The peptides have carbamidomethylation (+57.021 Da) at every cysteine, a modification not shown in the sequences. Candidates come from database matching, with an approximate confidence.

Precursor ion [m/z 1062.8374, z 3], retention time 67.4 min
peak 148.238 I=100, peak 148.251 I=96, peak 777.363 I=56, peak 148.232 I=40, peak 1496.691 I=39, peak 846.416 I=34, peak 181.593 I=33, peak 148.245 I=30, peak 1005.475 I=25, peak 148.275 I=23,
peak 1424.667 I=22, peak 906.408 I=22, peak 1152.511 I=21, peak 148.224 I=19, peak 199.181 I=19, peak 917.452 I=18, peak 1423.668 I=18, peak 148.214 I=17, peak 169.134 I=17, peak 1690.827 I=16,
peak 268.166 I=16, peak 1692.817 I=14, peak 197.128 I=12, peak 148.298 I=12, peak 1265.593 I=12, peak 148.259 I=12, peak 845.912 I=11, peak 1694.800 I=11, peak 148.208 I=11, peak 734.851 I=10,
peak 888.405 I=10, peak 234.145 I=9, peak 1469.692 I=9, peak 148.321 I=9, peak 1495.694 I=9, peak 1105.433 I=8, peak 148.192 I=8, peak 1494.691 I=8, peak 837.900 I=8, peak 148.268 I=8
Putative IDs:
1. LIDYGFHAPTM(ox)SFPVAGTLM(ox)VEPTESESK - strong
Modified residues: oxidation on M11 and oxidation on M20
Observed mass: 3185.490 Da
Stretches of unproven order: L1-H7, P9-F13, P14-V15, G17-T18, P23-E27, S28-K29
Peak labels: 234.145 -> y2, 777.363 -> y7, 906.408 -> y8, 1005.475 -> y9, 1152.511 -> y10, 1265.593 -> y11, 1423.668 -> y13, 1494.691 -> y14, 1690.827 -> y16, 845.912 -> y16^2+, 846.416 -> b7, 917.452 -> b8, 1496.691 -> b13, 1692.817 -> b15, 888.405 -> y8-H2O, 837.900 -> b15-H2O^2+, 199.181 -> a2, 268.166 -> internal PVA, 1424.667 -> y13 isotope, 1495.694 -> y14 isotope

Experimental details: Cleavage enzyme: trypsin. Spectra were acquired on Orbitrap Eclipse.